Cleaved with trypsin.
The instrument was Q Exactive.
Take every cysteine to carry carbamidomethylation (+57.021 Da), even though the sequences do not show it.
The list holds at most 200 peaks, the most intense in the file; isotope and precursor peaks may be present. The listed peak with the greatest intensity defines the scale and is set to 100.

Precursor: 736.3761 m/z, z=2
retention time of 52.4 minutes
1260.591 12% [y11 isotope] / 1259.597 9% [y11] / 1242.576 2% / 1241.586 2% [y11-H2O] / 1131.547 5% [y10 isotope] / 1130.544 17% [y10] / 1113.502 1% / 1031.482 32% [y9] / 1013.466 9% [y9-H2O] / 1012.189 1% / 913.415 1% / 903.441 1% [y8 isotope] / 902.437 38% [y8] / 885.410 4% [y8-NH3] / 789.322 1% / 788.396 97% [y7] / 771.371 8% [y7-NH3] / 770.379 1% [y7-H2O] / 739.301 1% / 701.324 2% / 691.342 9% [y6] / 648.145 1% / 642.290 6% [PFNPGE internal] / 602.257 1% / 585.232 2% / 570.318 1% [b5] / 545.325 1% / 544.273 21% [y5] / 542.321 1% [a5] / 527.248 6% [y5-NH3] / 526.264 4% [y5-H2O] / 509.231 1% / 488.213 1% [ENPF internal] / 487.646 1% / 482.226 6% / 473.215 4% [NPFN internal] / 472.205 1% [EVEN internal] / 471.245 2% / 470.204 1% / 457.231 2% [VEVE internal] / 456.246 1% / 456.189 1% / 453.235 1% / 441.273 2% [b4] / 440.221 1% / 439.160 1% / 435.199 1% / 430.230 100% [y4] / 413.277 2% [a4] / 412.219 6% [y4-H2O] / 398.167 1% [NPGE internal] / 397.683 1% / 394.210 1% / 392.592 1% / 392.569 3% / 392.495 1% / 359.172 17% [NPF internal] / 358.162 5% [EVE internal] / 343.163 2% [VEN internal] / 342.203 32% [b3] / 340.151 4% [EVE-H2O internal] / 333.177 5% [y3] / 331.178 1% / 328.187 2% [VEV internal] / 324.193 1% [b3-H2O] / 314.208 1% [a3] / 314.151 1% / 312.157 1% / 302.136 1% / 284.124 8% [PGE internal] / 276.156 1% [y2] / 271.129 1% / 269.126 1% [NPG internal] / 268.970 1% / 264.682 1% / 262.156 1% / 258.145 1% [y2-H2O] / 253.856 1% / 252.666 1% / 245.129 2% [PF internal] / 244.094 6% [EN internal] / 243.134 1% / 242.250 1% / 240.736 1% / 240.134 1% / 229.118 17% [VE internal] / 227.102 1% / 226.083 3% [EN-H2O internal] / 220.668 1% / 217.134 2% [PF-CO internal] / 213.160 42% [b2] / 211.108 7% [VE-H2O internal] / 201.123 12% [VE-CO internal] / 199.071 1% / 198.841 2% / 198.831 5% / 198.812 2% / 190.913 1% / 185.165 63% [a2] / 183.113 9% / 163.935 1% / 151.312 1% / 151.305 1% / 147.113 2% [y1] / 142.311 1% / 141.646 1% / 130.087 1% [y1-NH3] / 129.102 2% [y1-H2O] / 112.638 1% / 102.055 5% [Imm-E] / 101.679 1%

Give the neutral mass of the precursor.
With 1.00728 as the proton mass, (m/z − 1.00728) × 2 = 1470.738 Da.

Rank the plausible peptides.
LVEVENPFNPGEK [firm, 99%]

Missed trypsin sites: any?
The peptide contains none.